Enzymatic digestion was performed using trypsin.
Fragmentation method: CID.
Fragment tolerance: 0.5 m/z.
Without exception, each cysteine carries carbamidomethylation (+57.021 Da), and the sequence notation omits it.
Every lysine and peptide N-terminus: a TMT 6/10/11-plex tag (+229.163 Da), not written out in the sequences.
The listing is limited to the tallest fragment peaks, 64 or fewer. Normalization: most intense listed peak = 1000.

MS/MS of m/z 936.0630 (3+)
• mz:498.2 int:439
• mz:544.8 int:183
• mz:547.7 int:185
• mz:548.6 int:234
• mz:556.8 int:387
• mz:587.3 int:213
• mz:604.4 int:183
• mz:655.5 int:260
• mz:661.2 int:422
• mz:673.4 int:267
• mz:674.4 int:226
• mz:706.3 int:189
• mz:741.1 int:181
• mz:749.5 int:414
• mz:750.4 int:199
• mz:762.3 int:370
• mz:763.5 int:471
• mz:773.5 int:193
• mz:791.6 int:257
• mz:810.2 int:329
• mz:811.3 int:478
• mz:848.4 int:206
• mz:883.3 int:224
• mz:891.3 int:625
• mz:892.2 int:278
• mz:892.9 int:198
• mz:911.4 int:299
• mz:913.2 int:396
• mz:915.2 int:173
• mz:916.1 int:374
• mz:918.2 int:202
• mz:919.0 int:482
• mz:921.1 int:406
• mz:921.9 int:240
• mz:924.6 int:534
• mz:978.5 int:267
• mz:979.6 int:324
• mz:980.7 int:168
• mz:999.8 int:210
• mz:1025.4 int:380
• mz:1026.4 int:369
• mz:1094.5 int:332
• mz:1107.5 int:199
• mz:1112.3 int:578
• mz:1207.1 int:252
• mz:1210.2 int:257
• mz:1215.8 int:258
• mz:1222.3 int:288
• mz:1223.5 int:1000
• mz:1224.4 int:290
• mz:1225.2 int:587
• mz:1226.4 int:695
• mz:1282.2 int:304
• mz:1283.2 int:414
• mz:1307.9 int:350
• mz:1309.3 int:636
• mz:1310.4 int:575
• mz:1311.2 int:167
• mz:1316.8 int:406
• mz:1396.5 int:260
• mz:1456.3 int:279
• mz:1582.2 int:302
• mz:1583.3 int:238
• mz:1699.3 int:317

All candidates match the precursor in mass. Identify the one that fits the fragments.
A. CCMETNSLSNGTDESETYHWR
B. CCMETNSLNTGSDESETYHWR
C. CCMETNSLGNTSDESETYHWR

CCMETNSLGNTSDESETYHWR, listed as C.

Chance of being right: 99%
Fragment matches: y3 at 498.2 | y10++ at 655.5 | y4 at 661.2 | y11++ at 706.3 | b11++ at 749.5 | y5 at 762.3 | y13++ at 791.6 | b4 at 810.2 | y14++ at 848.4 | y6 at 891.3 | y6 isotope at 892.2 | b5 at 911.4 | b14++ at 915.2 | y7 at 978.5 | b6 at 1025.4 | y8 at 1107.5 | b7 at 1112.3 | y9 at 1222.3 | b19++ at 1223.5 | b8 at 1225.2 | y10 at 1309.3 | y10 isotope at 1310.4 | b20++ at 1316.8 | b10 at 1396.5